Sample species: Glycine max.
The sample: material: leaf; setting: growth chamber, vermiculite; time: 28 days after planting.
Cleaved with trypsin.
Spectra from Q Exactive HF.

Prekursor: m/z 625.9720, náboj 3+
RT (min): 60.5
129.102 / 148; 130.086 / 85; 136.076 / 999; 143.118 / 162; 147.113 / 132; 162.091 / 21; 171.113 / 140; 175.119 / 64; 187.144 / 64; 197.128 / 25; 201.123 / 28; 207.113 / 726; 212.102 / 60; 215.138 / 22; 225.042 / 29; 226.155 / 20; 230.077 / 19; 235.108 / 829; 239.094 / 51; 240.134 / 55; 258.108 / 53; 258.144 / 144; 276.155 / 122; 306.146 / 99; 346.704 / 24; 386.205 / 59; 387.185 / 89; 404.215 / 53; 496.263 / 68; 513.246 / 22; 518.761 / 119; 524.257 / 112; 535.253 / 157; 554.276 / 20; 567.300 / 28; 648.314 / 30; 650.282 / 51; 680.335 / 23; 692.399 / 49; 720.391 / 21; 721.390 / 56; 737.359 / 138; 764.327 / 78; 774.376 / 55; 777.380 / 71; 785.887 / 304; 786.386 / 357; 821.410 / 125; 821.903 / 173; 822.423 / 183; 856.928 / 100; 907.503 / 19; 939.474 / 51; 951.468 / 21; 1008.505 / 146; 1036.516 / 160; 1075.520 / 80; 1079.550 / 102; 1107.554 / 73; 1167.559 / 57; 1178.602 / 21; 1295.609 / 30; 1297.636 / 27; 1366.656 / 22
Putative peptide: YAAPNQRPTINDMQEK [almost certain, 99%]
Formula: C79H126N24O27S
Share of listed intensity explained: 73%
Order not shown by the fragments: Q6-R7, P8-I10
Peak annotations:
129.102 / 148 = y1-H2O; 130.086 / 85 = y1-NH3; 136.076 / 999 = imm(Y); 143.118 / 162 = ?; 147.113 / 132 = y1; 162.091 / 21 = ?; 171.113 / 140 = ?; 175.119 / 64 = ?; 187.144 / 64 = internal TI-CO; 197.128 / 25 = internal TI-H2O; 201.123 / 28 = ?; 207.113 / 726 = a2; 212.102 / 60 = internal PN; 215.138 / 22 = internal TI; 225.042 / 29 = ?; 226.155 / 20 = ?; 230.077 / 19 = internal ND; 235.108 / 829 = b2; 239.094 / 51 = ?; 240.134 / 55 = internal AAP; 258.108 / 53 = internal QE; 258.144 / 144 = y2-H2O; 276.155 / 122 = y2; 306.146 / 99 = b3; 346.704 / 24 = ?; 386.205 / 59 = y3-H2O; 387.185 / 89 = y3-NH3; 404.215 / 53 = y3; 496.263 / 68 = internal PNQR; 513.246 / 22 = ?; 518.761 / 119 = ?; 524.257 / 112 = y13+++; 535.253 / 157 = y4; 554.276 / 20 = ?; 567.300 / 28 = ?; 648.314 / 30 = ?; 650.282 / 51 = y5; 680.335 / 23 = y11++; 692.399 / 49 = ?; 720.391 / 21 = ?; 721.390 / 56 = ?; 737.359 / 138 = y12++; 764.327 / 78 = y6; 774.376 / 55 = ?; 777.380 / 71 = y13-NH3++; 785.887 / 304 = y13++; 786.386 / 357 = y13++ M+1; 821.410 / 125 = y14++; 821.903 / 173 = ?; 822.423 / 183 = ?; 856.928 / 100 = y15++; 907.503 / 19 = ?; 939.474 / 51 = ?; 951.468 / 21 = ?; 1008.505 / 146 = ?; 1036.516 / 160 = ?; 1075.520 / 80 = y9; 1079.550 / 102 = ?; 1107.554 / 73 = ?; 1167.559 / 57 = ?; 1178.602 / 21 = ?; 1295.609 / 30 = ?; 1297.636 / 27 = ?; 1366.656 / 22 = ?